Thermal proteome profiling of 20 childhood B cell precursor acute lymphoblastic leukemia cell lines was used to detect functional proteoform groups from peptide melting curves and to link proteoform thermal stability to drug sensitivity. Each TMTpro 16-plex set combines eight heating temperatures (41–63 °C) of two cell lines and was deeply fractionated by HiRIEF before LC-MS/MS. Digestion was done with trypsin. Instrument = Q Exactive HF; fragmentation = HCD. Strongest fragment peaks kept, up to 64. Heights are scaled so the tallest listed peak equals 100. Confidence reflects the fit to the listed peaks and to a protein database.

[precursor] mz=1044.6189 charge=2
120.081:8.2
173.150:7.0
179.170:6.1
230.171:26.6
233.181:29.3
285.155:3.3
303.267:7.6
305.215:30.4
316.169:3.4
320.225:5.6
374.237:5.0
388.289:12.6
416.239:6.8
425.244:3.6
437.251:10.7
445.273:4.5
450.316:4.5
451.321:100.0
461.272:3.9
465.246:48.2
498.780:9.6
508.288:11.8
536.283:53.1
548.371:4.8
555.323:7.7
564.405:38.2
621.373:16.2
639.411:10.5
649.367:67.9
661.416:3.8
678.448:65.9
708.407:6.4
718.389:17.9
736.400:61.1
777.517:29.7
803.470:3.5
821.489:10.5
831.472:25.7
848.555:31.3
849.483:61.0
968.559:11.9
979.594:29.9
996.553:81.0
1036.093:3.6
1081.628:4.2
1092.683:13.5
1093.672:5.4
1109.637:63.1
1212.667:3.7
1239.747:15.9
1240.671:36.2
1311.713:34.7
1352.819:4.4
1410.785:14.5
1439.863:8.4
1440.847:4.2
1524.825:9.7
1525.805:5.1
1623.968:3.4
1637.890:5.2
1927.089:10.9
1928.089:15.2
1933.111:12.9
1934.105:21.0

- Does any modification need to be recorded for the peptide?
  Yes, the following: a TMTpro tag on the N-terminus, carbamidomethylation on C1 and a TMTpro tag on K13.

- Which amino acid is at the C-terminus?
  K, lysine.

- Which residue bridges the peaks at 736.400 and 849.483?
  The gap comes to 113.083. The residue that fits is leucine or isoleucine (L/I), residue mass 113.084.

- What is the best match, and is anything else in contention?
  - [TMTpro]-C[Carbamidomethyl]ALSLFLMAVNIK[TMTpro]: 99%

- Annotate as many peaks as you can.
  imm(F) at 120.081 | int(AVN) at 285.155 | whole tag at 305.215 | int(LMA) at 316.169 | a1 at 437.251 | y1 at 451.321 | b1 at 465.246 | a2 at 508.288 | b2 at 536.283 | y2 at 564.405 | a3 at 621.373 | b3 at 649.367 | y3-NH3 at 661.416 | y3 at 678.448 | a4 at 708.407 | b4-H2O at 718.389 | b4 at 736.400 | y4 at 777.517 | a5 at 821.489 | b5-H2O at 831.472 | y5 at 848.555 | b5 at 849.483 | a6 at 968.559 | y6 at 979.594 | b6 at 996.553 | precursor-NH3^2 at 1036.093 | y7 at 1092.683 | b7 at 1109.637 | y8 at 1239.747 | b8 at 1240.671 | b9 at 1311.713 | b10 at 1410.785 | y10 at 1439.863 | b11 at 1524.825

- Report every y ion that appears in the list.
  y1, y2, y3, y4, y5, y6, y7, y8 and y10.